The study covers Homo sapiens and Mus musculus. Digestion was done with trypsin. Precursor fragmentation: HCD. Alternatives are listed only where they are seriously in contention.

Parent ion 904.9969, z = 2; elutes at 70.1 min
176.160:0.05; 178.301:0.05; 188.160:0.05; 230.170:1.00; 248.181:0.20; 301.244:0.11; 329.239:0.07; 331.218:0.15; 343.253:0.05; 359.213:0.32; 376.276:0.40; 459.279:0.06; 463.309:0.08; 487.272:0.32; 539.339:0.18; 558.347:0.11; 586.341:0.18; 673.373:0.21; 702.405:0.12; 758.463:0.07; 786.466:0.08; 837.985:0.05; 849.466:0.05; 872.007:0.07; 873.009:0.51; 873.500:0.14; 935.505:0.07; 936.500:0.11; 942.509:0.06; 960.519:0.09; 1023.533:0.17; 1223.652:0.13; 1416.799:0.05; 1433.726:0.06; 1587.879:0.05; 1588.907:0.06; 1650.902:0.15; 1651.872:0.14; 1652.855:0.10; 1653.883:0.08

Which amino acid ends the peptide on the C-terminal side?
It is lysine (K).

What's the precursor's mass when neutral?
Subtract 1.00728 from the m/z and multiply the result by 2: 1807.979 Da.

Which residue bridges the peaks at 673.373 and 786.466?
Gap 113.093: leucine or isoleucine (L/I), residue mass 113.084.

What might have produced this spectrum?
#1 [TMT6plex]-EQVSISSFYYK[TMT6plex]: high, 99%

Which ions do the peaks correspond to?
| m/z | ion |
|---|---|
| 230.170 | intact tag |
| 331.218 | a1 |
| 359.213 | b1 |
| 376.276 | y1 |
| 459.279 | a2 |
| 487.272 | b2 |
| 539.339 | y2 |
| 558.347 | a3 |
| 586.341 | b3 |
| 673.373 | b4 |
| 702.405 | y3 |
| 758.463 | a5 |
| 786.466 | b5 |
| 849.466 | y4 |
| 873.500 | b6 |
| 936.500 | y5 |
| 942.509 | b7-H2O |
| 960.519 | b7 |
| 1023.533 | y6 |
| 1223.652 | y8 |
| 1433.726 | b10 |

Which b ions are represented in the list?
b1, b2, b3, b4, b5, b6, b7 and b10.

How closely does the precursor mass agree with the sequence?
Error +1.7 ppm vs. calculated m/z 904.9954.

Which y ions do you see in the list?
y1, y2, y3, y4, y5, y6 and y8.

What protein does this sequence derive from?
GATOR2 complex protein WDR59 (WDR59, Q6PJI9, Homo sapiens), residues 610 to 620; the same sequence is also encoded elsewhere (other genes: 1).